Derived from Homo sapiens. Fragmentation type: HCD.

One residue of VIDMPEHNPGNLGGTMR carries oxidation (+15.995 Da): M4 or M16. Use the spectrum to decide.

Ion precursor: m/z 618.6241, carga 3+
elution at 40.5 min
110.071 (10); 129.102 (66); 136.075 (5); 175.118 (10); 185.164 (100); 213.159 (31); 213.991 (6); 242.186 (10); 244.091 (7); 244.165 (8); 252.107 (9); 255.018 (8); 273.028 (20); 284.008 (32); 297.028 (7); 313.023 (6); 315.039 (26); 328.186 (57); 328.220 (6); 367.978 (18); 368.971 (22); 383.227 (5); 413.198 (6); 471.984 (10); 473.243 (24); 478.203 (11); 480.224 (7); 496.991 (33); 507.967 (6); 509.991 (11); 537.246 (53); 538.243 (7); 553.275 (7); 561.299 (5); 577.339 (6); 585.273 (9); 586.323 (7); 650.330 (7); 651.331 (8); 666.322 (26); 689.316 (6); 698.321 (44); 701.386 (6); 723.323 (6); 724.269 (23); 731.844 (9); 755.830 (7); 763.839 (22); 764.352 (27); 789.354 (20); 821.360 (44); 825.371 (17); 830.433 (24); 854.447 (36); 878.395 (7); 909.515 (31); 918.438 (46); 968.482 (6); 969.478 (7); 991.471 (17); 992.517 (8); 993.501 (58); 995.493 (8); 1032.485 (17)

The modification is on M16: VIDMPEHNPGNLGGTM(+15.99)R. Placement on M16 fits y_5 at 537.246, y_13 2+ at 698.321 and y_9 at 918.438; placement on M4 does not.

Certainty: 0.99
Fragment assignments: y_1 = 175.118, y_4 = 480.224, y_5 = 537.246, y_6 = 650.330, y_9 = 918.438, y_10 = 1032.485, y_11 2+ = 585.273, y_13 2+ = 698.321, y_14 2+ = 763.839, y_15 2+ = 821.360, b_2 = 213.159, b_3 = 328.186, y_5-CH4SO = 473.243, y_9-CH4SO = 854.447, y_10-CH4SO = 968.482, y_11-CH4SO 2+ = 553.275, y_13-CH4SO 2+ = 666.322, y_13-H2O 2+ = 689.316, y_14-CH4SO 2+ = 731.844, y_15-CH4SO 2+ = 789.354, a_2 = 185.164, int. PEHN = 478.203, imm H = 110.071, y_10-CH4SO isotope = 969.478